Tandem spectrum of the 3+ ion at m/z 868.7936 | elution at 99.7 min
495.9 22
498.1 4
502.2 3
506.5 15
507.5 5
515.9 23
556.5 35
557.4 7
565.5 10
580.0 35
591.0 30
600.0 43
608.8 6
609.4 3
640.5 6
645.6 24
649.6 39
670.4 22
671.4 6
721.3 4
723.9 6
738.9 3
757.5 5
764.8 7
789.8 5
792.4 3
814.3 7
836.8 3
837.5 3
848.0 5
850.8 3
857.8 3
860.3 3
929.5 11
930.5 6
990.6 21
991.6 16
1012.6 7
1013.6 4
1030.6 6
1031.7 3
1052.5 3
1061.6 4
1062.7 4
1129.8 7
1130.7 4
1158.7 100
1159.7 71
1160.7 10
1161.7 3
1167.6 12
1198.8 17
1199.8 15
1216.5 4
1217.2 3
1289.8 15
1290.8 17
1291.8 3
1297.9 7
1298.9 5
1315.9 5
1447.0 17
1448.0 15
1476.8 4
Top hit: [+229.1629]-VEVISGDTVSVMPAPTATNPHPR 0.99
Precursor mass error: +0.4 ppm | Taxon: Paratrimastix pyriformis | Neutral mass: 2603.359 Da | Peptide ends: one end was not made by the enzyme
Peak labels:
506.5	y4
721.3	y6 +TN
792.4	y7 +A
990.6	y9 +PT
495.9	y9++
1061.6	y10 +A
1158.7	y11 +P
580.0	y11++
1289.8	y12 +M
645.6	y12++
670.4	b4
757.5	b5 +S
929.5	b7 +GD
1030.6	b8 +T
515.9	b8++
1129.8	b9 +V
565.5	b9++
1315.9	b11 +SV
1447.0	b12 +M
1012.6	b8-H2O
1198.8	b10-H2O
1297.9	b11-H2O
649.6	b11-H2O++
507.5	y4 isotope
671.4	b4 isotope
930.5	b7 isotope
991.6	y9 isotope
1013.6	b8-H2O isotope
1031.7	b8 isotope
1130.7	b9 isotope
1159.7	y11 isotope
1199.8	b10-H2O isotope
1298.9	b11-H2O isotope
1448.0	b12 isotope

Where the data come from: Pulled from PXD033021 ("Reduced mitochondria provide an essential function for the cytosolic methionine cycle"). The sample was prepared from Paratrimastix pyriformis. Digestion: trypsin. Instrument and fragmentation method: Orbitrap Fusion, CID. Fragment m/z values are accurate only to about 0.5.